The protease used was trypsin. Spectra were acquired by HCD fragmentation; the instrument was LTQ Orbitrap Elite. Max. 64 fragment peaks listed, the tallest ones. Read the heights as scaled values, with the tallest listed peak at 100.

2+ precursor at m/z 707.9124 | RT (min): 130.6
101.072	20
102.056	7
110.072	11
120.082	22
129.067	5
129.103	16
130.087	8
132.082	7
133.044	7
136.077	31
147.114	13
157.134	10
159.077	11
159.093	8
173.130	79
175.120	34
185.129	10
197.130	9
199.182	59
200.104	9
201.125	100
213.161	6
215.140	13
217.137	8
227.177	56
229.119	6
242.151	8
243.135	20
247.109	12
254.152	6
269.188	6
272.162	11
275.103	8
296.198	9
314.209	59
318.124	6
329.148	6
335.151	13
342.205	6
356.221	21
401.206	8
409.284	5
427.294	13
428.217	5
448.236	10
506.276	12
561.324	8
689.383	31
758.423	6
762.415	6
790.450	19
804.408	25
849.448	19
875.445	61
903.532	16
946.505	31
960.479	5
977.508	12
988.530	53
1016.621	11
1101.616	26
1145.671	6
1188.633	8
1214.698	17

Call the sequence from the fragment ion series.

Taking the precursor at m/z 707.9124 with its charge of 2+, we get a neutral mass of 1413.810 Da.

y ions in order from the C-terminus, measured from water plus a proton (19.018):
y1 175.120: +156.102 = R
y2 335.151: +160.031 = C(+57.02)
y3 448.236: +113.085 = L/I
y4 561.324: +113.088 = L/I
y5 689.383: +128.059 = Q
y6 804.408: +115.025 = D
y7 875.445: +71.037 = A
y8 988.530: +113.085 = L/I
y9 1101.616: +113.086 = L/I
y10 1214.698: +113.082 = L/I
The whole peptide (MH+) lies 200.12 above the last y ion, matching a gap that could be L/I + S, or T + V

Take a proton (1.007) as the start and read the b series from the N-terminus:
b2 201.125: +200.118 = a gap that could be L/I + S, or T + V
b3 314.209: +113.084 = L/I
b4 427.294: +113.085 = L/I

These steps get as far as [200.118 Da]LLLADQLLC(+57.02)R, leaving the gaps open. Mass does not tell L from I, so L stands for either.

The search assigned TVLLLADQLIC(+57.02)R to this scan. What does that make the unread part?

200.118 = TV (calculated 200.116)
Whole peptide: calculated 1413.801 Da, measured 1413.810.

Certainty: 99%
Identified fragments: y1 = 175.120 | y2 = 335.151 | y3 = 448.236 | y4 = 561.324 | y5 = 689.383 | y6 = 804.408 | y7 = 875.445 | y8 = 988.530 | y9 = 1101.616 | y10 = 1214.698 | b2 = 201.125 | b3 = 314.209 | b4 = 427.294 | y2-NH3 = 318.124 | b3-H2O = 296.198 | b4-H2O = 409.284 | a2 = 173.130 | internal-LA-CO = 157.134 | internal-LA = 185.129 | internal-LL-CO = 199.182 | internal-VL = 213.161 | internal-LL = 227.177 | internal-QL = 242.151 | internal-LADQ = 428.217 | imm Q = 101.072 | imm C(cam) = 133.044
Likely also present: SALELLTNSVLTR (2+), giving b2 = 159.077 | b3 = 272.162 | b4 = 401.206 | y7 = 790.450 | y8 = 903.532 | y9 = 1016.621